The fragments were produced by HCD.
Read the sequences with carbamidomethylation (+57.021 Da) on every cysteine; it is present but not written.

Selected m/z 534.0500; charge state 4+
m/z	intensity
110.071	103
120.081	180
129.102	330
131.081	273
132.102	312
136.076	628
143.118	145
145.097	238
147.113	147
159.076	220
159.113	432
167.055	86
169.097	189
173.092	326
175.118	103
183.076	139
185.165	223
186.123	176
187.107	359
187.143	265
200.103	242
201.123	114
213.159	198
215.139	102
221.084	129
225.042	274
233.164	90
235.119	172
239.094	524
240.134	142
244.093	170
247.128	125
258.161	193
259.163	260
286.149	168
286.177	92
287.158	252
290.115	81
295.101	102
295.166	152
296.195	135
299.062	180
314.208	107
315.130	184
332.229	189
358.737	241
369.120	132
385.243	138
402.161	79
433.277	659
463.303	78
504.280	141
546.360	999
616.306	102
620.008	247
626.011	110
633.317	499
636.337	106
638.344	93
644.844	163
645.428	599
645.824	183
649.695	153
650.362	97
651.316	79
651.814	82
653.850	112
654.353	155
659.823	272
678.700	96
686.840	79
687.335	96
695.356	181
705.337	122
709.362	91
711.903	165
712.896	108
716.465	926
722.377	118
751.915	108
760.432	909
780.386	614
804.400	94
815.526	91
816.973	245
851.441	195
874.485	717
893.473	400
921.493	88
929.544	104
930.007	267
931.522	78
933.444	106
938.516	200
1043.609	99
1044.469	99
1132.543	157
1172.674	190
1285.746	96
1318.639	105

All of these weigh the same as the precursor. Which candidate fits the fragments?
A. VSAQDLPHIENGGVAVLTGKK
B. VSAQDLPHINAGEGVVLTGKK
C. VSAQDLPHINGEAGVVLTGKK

Option A.

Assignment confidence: 90%
Annotated peaks:
mz,ion
110.071,immonium H
129.102,y1-H2O
131.081,internal SA-CO
145.097,y4^3
147.113,y1
159.076,internal SA
159.113,a2
169.097,b2-H2O
185.165,internal VL-CO
186.123,internal GK
187.107,b2
187.143,internal LT-CO
200.103,internal AQ
213.159,internal VL
215.139,internal LT
235.119,internal PH
240.134,b3-H2O
244.093,internal QD
296.195,internal VLT-H2O
314.208,internal VLT
315.130,internal AQD
332.229,y3
358.737,y7^2
385.243,internal AVLT
402.161,internal SAQD
433.277,y4
546.360,y5
626.011,y18^3
645.428,y6
649.695,y19^3
651.316,b13-NH3^2
651.814,b13-NH3^2 isotope
659.823,b13^2
678.700,y20^3
709.362,b14^2
711.903,y14^2
716.465,y7
751.915,y15-NH3^2
760.432,y15^2
815.526,y8
816.973,y16^2
874.485,y17^2
930.007,y18-NH3^2
938.516,y18^2
1043.609,y11
1172.674,y12
1285.746,y13
1318.639,b13